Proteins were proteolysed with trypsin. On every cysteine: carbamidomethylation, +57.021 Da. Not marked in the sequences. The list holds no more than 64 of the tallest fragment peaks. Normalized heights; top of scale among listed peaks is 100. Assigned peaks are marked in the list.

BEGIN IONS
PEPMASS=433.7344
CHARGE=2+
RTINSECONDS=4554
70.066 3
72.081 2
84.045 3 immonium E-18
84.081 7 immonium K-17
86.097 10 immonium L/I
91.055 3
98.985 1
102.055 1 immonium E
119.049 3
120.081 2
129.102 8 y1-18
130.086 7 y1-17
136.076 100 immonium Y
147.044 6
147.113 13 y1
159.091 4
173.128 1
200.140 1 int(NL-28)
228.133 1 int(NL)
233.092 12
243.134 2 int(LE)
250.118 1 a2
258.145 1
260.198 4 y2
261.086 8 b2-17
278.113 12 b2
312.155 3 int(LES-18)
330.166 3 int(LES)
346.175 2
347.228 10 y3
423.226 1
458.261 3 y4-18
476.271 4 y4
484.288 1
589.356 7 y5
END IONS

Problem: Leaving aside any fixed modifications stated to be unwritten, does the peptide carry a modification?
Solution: None.

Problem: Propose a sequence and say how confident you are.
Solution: YNLESLK - firm

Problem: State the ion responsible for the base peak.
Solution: The signal at m/z 136.076 corresponds to immonium Y, namely the immonium ion of tyrosine.

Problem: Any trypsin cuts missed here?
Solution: Missed cleavages: none.

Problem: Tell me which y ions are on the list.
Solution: y1, y2, y3, y4 and y5.

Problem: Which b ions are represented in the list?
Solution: b2.